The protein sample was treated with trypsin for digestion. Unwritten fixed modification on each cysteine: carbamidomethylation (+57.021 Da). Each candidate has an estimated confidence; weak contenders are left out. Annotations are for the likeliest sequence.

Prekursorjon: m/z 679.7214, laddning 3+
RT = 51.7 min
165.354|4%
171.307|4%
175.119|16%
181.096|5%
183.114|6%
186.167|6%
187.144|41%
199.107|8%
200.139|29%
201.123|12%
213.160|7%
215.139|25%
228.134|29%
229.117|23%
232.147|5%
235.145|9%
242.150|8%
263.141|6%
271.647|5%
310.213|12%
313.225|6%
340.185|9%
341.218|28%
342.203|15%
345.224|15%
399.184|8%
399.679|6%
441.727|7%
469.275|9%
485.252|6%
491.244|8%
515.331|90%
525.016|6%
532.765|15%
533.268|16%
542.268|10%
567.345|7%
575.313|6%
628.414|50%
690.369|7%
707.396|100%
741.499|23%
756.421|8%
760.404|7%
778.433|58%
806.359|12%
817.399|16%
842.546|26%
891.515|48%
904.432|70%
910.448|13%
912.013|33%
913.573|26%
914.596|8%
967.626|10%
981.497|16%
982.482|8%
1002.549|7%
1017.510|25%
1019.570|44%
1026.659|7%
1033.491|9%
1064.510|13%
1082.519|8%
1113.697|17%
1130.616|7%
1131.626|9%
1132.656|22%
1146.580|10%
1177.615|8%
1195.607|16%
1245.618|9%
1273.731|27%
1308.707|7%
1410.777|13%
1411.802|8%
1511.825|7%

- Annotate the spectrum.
  175.119 [y1] | 345.224 [y3] | 515.331 [y5] | 628.414 [y6] | 741.499 [y7] | 842.546 [y8] | 913.573 [y9] | 1026.659 [y10] | 1113.697 [y11] | 1273.731 [y12] | 1410.777 [y13] | 1511.825 [y14] | 756.421 [y14++] | 912.013 [y17++] | 215.139 [b2] | 1195.607 [b11] | 1177.615 [b11-H2O] | 187.144 [a2] | 228.134 [GLG internal] | 341.218 [IGLG internal]

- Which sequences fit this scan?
  1. ITPTITHCSLATLIGLGIR | 99%

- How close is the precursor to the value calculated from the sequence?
  The computed m/z is 679.7224; the error is therefore -1.4 ppm.

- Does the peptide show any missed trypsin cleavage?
  There are none.